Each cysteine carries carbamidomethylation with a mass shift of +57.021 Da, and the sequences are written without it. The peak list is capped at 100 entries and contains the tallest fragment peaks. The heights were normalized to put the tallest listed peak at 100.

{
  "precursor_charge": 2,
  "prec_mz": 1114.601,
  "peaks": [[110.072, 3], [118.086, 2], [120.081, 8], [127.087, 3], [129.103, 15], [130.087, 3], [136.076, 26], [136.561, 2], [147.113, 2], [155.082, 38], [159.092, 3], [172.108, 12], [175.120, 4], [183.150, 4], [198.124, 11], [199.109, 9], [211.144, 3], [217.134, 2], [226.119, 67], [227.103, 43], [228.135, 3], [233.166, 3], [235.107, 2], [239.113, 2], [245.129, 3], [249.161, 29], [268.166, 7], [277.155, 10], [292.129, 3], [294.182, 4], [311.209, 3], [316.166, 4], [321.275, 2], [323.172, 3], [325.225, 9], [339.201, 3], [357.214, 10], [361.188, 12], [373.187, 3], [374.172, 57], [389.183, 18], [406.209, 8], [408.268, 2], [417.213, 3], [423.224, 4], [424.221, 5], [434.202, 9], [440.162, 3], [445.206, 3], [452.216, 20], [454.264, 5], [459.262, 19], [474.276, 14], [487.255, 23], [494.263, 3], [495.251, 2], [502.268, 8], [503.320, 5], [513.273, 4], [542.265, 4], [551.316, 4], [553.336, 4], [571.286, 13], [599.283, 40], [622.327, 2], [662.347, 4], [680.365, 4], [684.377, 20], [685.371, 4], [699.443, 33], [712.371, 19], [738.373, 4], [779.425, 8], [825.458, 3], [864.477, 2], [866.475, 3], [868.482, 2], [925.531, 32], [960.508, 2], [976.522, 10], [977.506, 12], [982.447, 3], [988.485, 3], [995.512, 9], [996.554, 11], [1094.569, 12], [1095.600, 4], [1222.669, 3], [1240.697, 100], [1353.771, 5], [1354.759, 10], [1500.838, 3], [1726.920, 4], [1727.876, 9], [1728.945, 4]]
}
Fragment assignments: 147.113 [y(1)+ +K] | 503.320 [y(4)+ +KEV] | 699.443 [y(6)+ +PV] | 925.531 [y(8)+ +PE] | 996.554 [y(9)+ +A] | 1240.697 [y(11)+ +PF] | 1353.771 [y(12)+ +I] | 1500.838 [y(13)+ +F] | 1726.920 [y(15)+ +PE] | 976.522 [y(18)++ +PGA] | 277.155 [b(2)+ +YL] | 502.268 [b(5)+ +PGA] | 129.103 [y(1)-H2O+] | 130.087 [y(1)-NH3+] | 357.214 [y(3)-H2O+] | 1222.669 [y(11)-H2O+] | 249.161 [a(2)+] | 226.119 [int(PGA)] | 268.166 [int(LPG)] | 316.166 [int(PFA)] | 323.172 [int(PGAP)] | 325.225 [int(PVK)] | 339.201 [int(LPGA)] | 374.172 [int(PEF)] | 423.224 [int(PEPV)] | 445.206 [int(APEF)] | 452.216 [int(PGAPE)] | 454.264 [int(EPVK)] | 487.255 [int(PEFI)] | 551.316 [int(PEPVK)] | 553.336 [int(PVKEV)] | 599.283 [int(PGAPEF)] | 680.365 [int(PEPVKE)] | 120.081 [imm(F)] | 136.076 [imm(Y)]
Plausible peptides:
1) YLPGAPEFIPFAPEPVKEVK | 0.99
Monoisotopic mass: 2227.1929 Da | Cleavages seen: 10 of 19 | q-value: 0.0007 | Protein: Serine--tRNA ligase, cytoplasmic (NCU01443, Q7RWF9) | Residues: 424-443 | Protein's organism: Neurospora crassa | Observed mass: 2227.187 Da | Order not fixed by the main ion series: Y1-L2, P3-A5, P6-E7, P10-F11, P13-E14, P15-V16, K17-V19

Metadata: The biological material was derived from Neurospora crassa. Digestion was done with trypsin. The experiment used Q Exactive as its mass spectrometer.